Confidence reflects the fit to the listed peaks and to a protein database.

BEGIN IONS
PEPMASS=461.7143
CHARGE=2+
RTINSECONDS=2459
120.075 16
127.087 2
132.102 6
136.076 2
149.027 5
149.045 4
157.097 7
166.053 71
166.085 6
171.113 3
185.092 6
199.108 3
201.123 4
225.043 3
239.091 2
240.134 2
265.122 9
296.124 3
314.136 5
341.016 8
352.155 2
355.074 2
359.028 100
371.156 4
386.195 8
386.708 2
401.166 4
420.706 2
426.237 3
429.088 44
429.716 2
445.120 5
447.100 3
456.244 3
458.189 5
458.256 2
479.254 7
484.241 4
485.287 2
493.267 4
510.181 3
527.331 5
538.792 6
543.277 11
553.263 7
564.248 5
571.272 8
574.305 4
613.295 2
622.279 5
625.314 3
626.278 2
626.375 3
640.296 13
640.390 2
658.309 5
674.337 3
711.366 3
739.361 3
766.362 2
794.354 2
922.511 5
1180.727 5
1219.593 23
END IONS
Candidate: SPTDGLSVM(ox), 99%
Calculated mass: 921.4113 Da; Precursor mass error: +2.9 ppm; Bond coverage: 6 of 8; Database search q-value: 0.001; Protein: E3 ubiquitin-protein ligase RNF19B (RNF19B, Q6ZMZ0); Observed mass: 921.414 Da; Order not fixed by the main ion series: S1-P2, T3-D4
Annotation: [(166.053, "y1"), (265.122, "y2"), (352.155, "y3"), (185.092, "b2"), (401.166, "b4"), (458.189, "b5"), (571.272, "b6"), (658.309, "b7"), (201.123, "y2-CH4SO"), (674.337, "y7-CH4SO"), (553.263, "b6-H2O"), (640.296, "b7-H2O"), (739.361, "b8-H2O"), (157.097, "a2"), (543.277, "a6"), (429.716, "precursor-CH4SO++"), (296.124, "PTD-H2O internal"), (314.136, "PTD internal"), (371.156, "PTDG internal"), (484.241, "PTDGL internal")]

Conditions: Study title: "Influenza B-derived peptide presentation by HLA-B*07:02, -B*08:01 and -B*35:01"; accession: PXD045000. Derived from Homo sapiens. Conditions of this sample: strain: C1R.B*07:02; material: B-lymphoblastoid cells; genotype: transfected with HLA-B*07:02; treatment: uninfected; extract: HLA class I peptides immunopurified with W6/32 antibody; fraction: pool 5. The spectra come from peptides that were not subjected to protease digestion. MS/MS acquired on Q Exactive.